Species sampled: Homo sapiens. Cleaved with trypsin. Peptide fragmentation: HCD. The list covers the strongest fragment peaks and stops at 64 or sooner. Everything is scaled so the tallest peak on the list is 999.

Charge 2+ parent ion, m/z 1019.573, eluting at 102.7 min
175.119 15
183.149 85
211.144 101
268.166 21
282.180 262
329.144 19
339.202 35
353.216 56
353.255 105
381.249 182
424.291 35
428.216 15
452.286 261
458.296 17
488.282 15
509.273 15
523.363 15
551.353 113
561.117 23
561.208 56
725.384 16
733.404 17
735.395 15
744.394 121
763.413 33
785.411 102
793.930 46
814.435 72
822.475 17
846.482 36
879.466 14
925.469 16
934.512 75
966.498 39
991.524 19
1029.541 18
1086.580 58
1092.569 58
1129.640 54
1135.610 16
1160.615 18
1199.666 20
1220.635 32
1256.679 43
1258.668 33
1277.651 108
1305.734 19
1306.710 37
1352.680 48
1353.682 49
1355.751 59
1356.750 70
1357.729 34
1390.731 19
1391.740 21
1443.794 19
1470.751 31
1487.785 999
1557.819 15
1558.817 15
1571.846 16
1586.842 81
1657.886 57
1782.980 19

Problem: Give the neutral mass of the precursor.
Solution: From (m/z − 1.00728) × 2 we get 2037.131 Da.

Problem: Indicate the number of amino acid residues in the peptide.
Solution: The peptide has 19 residues.

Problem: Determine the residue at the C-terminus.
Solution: Arginine, i.e. R.

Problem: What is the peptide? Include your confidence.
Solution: AVPLAVPLGQTEVFQALQ[+0.9840]R
Assignment confidence: probable
Lower-ranked matches: none close

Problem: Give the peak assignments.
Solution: 1487.785 = y13; 282.180 = PLA internal; 452.286 = b5; 381.249 = b4; 744.394 = y13²⁺; 551.353 = b6; 1277.651 = y11; 353.255 = a4; 785.411 = y14-NH3²⁺; 211.144 = PL internal; 183.149 = PL-CO internal; 1586.842 = y14; 934.512 = y17²⁺; 1092.569 = y9; 1657.886 = y15; 793.930 = y14²⁺; 424.291 = a5; 763.413 = y6; 1220.635 = y10; 1470.751 = y13-NH3; 268.166 = b3; 1391.740 = y12 iso1; 991.524 = y8; 1390.731 = y12; 735.395 = y13-H2O²⁺; 523.363 = a6; 175.119 = y1; 488.282 = y4